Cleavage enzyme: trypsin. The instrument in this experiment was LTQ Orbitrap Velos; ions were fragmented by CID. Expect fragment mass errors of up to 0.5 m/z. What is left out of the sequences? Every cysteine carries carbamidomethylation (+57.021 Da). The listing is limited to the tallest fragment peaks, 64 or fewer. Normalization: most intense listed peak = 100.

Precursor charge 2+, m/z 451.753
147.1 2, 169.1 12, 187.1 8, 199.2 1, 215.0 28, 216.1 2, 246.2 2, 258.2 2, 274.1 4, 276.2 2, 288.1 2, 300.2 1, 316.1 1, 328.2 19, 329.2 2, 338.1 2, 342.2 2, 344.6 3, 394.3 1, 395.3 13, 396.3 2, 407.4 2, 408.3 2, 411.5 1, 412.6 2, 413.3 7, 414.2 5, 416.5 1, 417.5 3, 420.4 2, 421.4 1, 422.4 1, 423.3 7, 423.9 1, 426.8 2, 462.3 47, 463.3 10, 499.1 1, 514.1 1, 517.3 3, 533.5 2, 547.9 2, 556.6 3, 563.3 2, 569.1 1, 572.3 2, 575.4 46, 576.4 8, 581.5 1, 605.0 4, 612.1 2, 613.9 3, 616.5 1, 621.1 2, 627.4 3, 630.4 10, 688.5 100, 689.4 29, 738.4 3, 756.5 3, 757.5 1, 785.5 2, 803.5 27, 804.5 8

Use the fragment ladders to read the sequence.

The precursor, m/z 451.753 with charge state 2+, has neutral mass 901.491 Da.

In the y series, reading runs from the C-terminus and begins at water plus a proton (19.018):
y1 147.1: +128.1 = K/Q
y2 276.2: +129.1 = E
y3 462.3: +186.1 = W
y4 575.4: +113.1 = L/I
y5 688.5: +113.1 = L/I
y6 803.5: +115.0 = D
Last y ion to whole peptide (MH+): 99.0 = V

b ladder, starting at 1.007 for a proton, read from the N-terminus:
b2 215.0: +214.0 = a gap, perhaps D + V, or L/I + T
b3 328.2: +113.2 = L/I
b5 627.4: +299.2 = a gap, perhaps L/I + W
b6 756.5: +129.1 = E
From the final b ion to the whole peptide (MH+ minus water): 128.0 = K/Q

Peptide matched to the spectrum: VDLIWEK, computed mass 901.491 Da. Note that the steps do not separate L from I or K from Q.

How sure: very strong, 99%
Peak assignments:
m/z 147.1: y1
m/z 187.1: a2
m/z 215.0: b2
m/z 258.2: y2-H2O
m/z 276.2: y2
m/z 328.2: b3
m/z 413.3: a4
m/z 423.3: b4-H2O
m/z 462.3: y3
m/z 463.3: y3 isotope
m/z 575.4: y4
m/z 576.4: y4 isotope
m/z 627.4: b5
m/z 688.5: y5
m/z 689.4: y5 isotope
m/z 738.4: b6-H2O
m/z 756.5: b6
m/z 757.5: b6 isotope
m/z 803.5: y6
m/z 804.5: y6 isotope